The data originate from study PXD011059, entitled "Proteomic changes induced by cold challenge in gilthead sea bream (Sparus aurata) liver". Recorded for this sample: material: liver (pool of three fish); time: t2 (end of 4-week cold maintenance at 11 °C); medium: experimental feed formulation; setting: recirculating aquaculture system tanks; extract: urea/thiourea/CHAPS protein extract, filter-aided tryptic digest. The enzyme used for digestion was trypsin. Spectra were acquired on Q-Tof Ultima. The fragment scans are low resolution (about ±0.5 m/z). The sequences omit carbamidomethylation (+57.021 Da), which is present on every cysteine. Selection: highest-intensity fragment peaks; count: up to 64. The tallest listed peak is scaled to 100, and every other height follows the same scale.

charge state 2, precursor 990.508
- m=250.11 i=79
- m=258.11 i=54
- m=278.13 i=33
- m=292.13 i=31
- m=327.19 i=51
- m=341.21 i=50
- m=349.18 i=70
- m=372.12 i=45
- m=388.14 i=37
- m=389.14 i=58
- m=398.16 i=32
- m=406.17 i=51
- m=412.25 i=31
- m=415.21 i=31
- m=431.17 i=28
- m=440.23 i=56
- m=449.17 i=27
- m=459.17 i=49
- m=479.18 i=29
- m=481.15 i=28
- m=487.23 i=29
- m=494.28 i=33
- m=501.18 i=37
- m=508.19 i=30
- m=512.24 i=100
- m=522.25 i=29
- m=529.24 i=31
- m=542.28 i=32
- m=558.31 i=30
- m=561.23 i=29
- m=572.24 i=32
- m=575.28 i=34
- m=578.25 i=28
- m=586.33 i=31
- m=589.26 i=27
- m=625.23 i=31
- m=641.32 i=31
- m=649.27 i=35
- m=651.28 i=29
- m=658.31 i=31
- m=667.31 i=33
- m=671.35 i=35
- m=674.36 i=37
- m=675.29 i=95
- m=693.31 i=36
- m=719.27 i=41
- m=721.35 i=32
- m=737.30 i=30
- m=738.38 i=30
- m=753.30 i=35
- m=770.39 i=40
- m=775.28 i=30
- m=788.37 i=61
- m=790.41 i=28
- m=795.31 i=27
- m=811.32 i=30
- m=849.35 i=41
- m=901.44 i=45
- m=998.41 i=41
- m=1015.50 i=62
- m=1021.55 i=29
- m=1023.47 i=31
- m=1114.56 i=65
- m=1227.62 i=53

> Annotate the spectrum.
- 512.24: y4
- 675.29: y5
- 250.11: a2
- 349.18: y3
- 1114.56: y9
- 1015.50: y8
- 788.37: y6
- 389.14: b3-NH3
- 1227.62: y10
- 406.17: b3
- 901.44: y7
- 849.35: b7-NH3
- 770.39: y6-H2O
- 388.14: b3-H2O
- 753.30: b6
- 278.13: y2 or b2
- 508.19: y8++

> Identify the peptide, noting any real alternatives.
NYQEFALVNILYYAMK
Confidence: firm, 99%

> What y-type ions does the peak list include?
y3, y4, y5, y6, y7, y8, y9 and y10.

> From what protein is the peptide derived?
ATP synthase subunit gamma (ATP5F1C, A0A671XV82), residues 224 to 239; the same sequence is also encoded elsewhere (other genes: 1).